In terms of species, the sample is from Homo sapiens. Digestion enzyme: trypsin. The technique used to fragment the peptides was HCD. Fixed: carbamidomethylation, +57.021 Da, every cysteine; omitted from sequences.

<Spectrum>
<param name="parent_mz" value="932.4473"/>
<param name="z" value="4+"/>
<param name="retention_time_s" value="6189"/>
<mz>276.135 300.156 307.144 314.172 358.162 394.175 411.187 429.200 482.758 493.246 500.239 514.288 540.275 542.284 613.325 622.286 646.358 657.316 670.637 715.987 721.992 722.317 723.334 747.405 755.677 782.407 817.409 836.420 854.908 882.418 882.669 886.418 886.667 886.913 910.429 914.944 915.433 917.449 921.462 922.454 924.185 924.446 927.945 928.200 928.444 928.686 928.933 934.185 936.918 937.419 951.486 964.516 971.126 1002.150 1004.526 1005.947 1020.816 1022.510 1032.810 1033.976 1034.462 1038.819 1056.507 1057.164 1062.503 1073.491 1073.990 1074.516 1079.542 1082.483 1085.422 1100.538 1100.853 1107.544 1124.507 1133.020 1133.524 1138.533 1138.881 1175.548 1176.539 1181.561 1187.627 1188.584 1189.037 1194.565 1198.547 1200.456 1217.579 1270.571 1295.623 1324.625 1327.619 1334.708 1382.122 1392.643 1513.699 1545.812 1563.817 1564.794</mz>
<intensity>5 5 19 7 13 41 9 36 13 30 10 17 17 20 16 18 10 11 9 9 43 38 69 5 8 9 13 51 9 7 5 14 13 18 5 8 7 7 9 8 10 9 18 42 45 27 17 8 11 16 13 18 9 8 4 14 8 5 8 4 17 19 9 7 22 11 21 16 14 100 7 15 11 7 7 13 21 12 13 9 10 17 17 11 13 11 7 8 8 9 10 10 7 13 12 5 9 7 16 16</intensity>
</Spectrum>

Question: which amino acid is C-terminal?
The residue is lysine (K).

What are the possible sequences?
ALEDLAGFKELFQTPGHTEESMTDDKITEVSCK (confidence 99%)

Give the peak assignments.
276.135: int(FQ)
300.156: int(DLA)
307.144: y2
314.172: b3
358.162: int(LED)
394.175: y3
411.187: b4-18
429.200: b4
482.758: y8^2
493.246: y4
514.288: a5
540.275: y9^2
542.284: b5
613.325: b6
622.286: y5
670.637: y17^3
721.992: y19^3
723.334: y6
755.677: y20^3
782.407: b14^2
817.409: b8
836.420: y7
886.418: y31^4
886.667: y31^4 isotope
886.913: y31^4 2nd isotope
927.945: p-18^4
928.200: p-17^4
928.444: p-17^4 isotope
936.918: y16^2
937.419: y16^2 isotope
964.516: y8
1002.150: b27^3
1038.819: y27^3
1062.503: y28^3
1073.491: y19-18^2
1073.990: y19-18^2 isotope
1079.542: y9
1082.483: y19^2
1107.544: b20^2
1124.507: y20-17^2
1133.020: y20^2
1133.524: y20^2 isotope
1138.533: y30^3
1176.539: y10-18
1181.561: y31^3
1187.627: b11
1194.565: y10
1270.571: y22^2
1295.623: y11
1324.625: b24^2
1334.708: b12
1382.122: b25^2
1513.699: y13
1545.812: b14-18
1563.817: b14